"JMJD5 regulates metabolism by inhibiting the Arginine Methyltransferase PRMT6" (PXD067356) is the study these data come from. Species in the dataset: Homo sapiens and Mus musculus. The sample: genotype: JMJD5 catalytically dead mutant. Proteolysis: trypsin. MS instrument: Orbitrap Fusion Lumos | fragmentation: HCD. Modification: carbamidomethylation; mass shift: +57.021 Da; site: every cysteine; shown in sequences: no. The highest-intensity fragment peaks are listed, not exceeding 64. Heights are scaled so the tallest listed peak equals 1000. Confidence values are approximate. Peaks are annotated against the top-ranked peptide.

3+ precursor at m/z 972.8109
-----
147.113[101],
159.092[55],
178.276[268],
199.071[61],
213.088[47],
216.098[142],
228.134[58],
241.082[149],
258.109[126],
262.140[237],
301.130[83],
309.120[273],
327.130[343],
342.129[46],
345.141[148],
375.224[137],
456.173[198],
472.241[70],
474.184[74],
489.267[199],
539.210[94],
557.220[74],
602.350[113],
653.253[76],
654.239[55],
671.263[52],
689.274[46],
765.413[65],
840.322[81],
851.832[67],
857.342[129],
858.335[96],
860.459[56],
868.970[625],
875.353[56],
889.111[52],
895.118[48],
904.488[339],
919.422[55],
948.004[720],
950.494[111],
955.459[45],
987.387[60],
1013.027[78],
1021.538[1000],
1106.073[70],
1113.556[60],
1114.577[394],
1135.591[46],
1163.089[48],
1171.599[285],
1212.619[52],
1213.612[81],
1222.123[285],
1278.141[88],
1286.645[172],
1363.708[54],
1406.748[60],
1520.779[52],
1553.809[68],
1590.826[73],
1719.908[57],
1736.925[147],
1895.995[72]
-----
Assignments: 147.11 y1, 159.09 W immonium, 199.07 b2-H2O, 216.10 int(SQ), 228.13 int(LN), 258.11 int(QE), 262.14 y2, 301.13 int(NW), 327.13 b3-H2O, 345.14 b3, 375.22 y3, 456.17 b4-H2O, 472.24 y4-NH3, 474.18 b4, 489.27 y4, 557.22 b5-H2O, 602.35 y5, 671.26 b6-H2O, 689.27 b6, 765.41 y6, 857.34 b7-H2O, 860.46 y15-NH3^2, 868.97 y15^2, 875.35 b7, 904.49 y16^2, 948.00 y17^2, 950.49 y8, 1013.03 y18-NH3^2, 1021.54 y18^2, 1106.07 y19-NH3^2, 1113.56 y9, 1114.58 y19^2, 1163.09 y20-NH3^2, 1171.60 y20^2, 1212.62 y10, 1213.61 y21-NH3^2, 1222.12 y21^2, 1278.14 y22-NH3^2, 1286.65 y22^2, 1719.91 y15-NH3, 1736.93 y15
Putative peptide: ESQETNWFSAPSALRVYGQYLNLDK - firm
Modifications: none; Mass error: +0.6 ppm; Intensity explained: 79%; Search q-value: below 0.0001; Measured neutral mass: 2915.411 Da